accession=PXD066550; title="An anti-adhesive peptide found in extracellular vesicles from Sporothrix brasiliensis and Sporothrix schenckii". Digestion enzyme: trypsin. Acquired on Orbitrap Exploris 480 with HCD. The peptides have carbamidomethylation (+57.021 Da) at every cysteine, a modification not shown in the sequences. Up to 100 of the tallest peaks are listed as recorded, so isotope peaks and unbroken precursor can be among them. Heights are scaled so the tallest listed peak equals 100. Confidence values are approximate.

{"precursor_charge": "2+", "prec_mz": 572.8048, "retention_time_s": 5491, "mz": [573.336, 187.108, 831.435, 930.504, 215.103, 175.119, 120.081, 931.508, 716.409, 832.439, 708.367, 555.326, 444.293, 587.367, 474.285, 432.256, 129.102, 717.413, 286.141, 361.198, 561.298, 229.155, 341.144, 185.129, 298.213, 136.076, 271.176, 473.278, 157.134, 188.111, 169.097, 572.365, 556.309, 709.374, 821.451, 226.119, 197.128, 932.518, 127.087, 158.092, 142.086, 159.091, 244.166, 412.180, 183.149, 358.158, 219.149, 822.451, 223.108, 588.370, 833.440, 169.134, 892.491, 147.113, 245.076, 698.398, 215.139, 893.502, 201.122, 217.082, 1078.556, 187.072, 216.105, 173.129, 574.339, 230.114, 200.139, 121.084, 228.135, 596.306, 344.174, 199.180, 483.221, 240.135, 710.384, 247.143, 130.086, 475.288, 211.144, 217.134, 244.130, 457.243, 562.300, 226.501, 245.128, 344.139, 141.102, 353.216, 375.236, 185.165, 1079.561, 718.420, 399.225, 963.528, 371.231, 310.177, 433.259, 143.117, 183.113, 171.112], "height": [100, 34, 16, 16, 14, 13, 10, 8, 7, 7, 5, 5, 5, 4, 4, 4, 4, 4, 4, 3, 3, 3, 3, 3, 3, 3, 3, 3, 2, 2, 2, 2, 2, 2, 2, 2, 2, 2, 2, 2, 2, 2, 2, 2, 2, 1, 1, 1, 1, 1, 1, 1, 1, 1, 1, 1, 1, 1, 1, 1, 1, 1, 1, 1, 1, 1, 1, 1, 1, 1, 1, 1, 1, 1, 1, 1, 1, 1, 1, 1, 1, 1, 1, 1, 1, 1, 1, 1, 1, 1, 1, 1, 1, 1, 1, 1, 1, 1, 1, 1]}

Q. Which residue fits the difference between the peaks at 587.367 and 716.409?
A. For a gap of 129.042, the match is glutamate (E), with residue mass 129.043.

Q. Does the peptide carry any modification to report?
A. None to report.

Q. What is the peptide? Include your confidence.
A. DVVDELIWR
Conf.: 0.99

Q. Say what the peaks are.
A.
175.119 → y1
361.198 → y2
474.285 → y3
587.367 → y4
716.409 → y5
831.435 → y6
930.504 → y7
215.103 → b2
158.092 → y1-NH3
344.174 → y2-NH3
698.398 → y5-H2O
457.243 → y7-NH3++
187.108 → a2
217.082 → DE-CO internal
245.076 → DE internal
358.158 → DEL internal
159.091 → Imm-W
188.111 → a2 iso1
216.105 → b2 iso1
475.288 → y3 iso1
588.370 → y4 iso1
717.413 → y5 iso1
718.420 → y5 iso2
832.439 → y6 iso1
833.440 → y6 iso2
931.508 → y7 iso1
932.518 → y7 iso2

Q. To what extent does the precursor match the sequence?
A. +2.3 ppm, based on a calculated m/z of 572.8035.